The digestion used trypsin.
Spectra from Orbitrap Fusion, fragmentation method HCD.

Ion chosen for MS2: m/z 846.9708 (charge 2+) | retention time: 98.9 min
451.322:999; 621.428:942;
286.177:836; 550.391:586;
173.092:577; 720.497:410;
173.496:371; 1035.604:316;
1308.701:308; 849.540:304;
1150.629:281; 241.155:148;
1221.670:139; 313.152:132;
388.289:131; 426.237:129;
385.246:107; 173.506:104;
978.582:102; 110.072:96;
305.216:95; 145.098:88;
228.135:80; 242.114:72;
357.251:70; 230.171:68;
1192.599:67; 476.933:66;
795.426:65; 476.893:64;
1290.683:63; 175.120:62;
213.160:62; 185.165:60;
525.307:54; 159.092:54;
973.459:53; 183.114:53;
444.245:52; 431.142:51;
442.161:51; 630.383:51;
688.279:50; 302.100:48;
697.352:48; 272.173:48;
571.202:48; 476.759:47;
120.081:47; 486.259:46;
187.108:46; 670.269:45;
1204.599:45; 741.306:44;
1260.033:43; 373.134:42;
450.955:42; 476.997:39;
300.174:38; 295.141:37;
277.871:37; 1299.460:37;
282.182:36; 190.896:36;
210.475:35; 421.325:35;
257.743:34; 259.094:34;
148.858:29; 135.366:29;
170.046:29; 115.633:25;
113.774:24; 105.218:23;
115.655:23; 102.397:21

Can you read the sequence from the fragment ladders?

The neutral mass is 1691.927 Da for the 2+ precursor at m/z 846.9708.

y series read C-terminus first; origin at water plus a proton (19.018):
y1 451.322: +432.304 = K(+304.21)
y2 550.391: +99.069 = V
y3 621.428: +71.037 = A
y4 720.497: +99.069 = V
y5 849.540: +129.043 = E
y6 978.582: +129.042 = E
y7 1035.604: +57.022 = G
y8 1150.629: +115.025 = D
y9 1221.670: +71.041 = A
y10 1308.701: +87.031 = S
Intact peptide (MH+) less the final y ion: 384.23 = an unresolved gap

b fragments, read from the N-terminus, starting with one proton (1.007):
b2 173.092: +172.085 = maybe A + T; order not shown
b3 286.177: +113.085 = L/I
b4 385.246: +99.069 = V
b? 973.459: +588.213 = an unresolved gap

These singly charged ions give only part of the sequence: <gap 172.085>LVSADGEEVAVK[TMTpro]. L is written for L/I.

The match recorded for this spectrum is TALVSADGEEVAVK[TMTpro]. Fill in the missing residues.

- TA: calculated 172.085, observed 172.085
The peptide's calculated mass is 1691.927 Da.

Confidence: 99%
Annotation: 145.098 [a2] | 173.092 [b2] | 185.165 [internal LV-CO] | 187.108 [internal VS] | 213.160 [internal LV] | 259.094 [internal EE] | 286.177 [b3] | 302.100 [internal DGE] | 305.216 [tag ion] | 357.251 [a4] | 373.134 [internal ADGE] | 385.246 [b4] | 431.142 [internal DGEE] | 451.322 [y1] | 525.307 [b6-H2O] | 550.391 [y2] | 621.428 [y3] | 697.352 [b8-H2O] | 720.497 [y4] | 849.540 [y5] | 973.459 [b10] | 978.582 [y6] | 1035.604 [y7] | 1150.629 [y8] | 1221.670 [y9] | 1290.683 [y10-H2O] | 1308.701 [y10]